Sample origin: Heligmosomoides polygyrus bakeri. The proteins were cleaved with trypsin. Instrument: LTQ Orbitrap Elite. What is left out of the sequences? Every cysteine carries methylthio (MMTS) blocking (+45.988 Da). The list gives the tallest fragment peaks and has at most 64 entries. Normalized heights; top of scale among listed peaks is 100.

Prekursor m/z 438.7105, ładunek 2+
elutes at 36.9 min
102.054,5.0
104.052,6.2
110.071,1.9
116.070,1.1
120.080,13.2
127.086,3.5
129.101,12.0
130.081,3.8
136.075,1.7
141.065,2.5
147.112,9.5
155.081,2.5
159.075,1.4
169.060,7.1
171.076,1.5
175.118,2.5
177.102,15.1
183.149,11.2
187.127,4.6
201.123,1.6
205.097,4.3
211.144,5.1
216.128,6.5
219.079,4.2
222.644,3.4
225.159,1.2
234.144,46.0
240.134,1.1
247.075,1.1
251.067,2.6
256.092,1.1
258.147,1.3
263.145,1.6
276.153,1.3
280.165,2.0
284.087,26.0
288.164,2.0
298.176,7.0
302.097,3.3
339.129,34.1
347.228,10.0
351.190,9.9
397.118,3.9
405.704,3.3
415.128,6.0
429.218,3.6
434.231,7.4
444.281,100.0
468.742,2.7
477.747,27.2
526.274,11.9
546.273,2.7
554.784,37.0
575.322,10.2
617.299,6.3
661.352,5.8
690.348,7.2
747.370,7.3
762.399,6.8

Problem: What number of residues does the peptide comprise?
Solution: Its length is 8 residues.

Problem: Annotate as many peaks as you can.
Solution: 444.28 -> y4, 234.14 -> y2, 284.09 -> b3-H2O, 129.10 -> y1-H2O, 183.15 -> PI-CO internal, 575.32 -> y5, 347.23 -> y3, 147.11 -> y1, 747.37 -> y7, 690.35 -> y6, 169.06 -> b2-H2O, 298.18 -> PIS internal, 104.05 -> imm(M), 415.13 -> b4-H2O, 211.14 -> PI internal, 102.05 -> a1, 219.08 -> DM-CO internal, 429.22 -> MPIS internal, 222.64 -> y4²⁺, 302.10 -> b3, 280.17 -> PIS-H2O internal, 288.16 -> y5²⁺, 201.12 -> IS internal, 159.08 -> a2, 247.08 -> DM internal

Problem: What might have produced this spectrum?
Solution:
1. EGDMPISK	very strong, 99%

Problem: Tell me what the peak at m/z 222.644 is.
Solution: Ion y4²⁺ is the peak at m/z 222.644: the last 4 residues (PISK), charge 2+.

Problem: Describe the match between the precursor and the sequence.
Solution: The calculated m/z comes out at 438.7102, for an error of +0.7 ppm.

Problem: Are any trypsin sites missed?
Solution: Zero missed sites.

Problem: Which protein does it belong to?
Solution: Galectin (HPBE_LOCUS10476, A0A3P7ZLW5), residues 239 to 246; the same sequence is also encoded elsewhere (other genes: 1).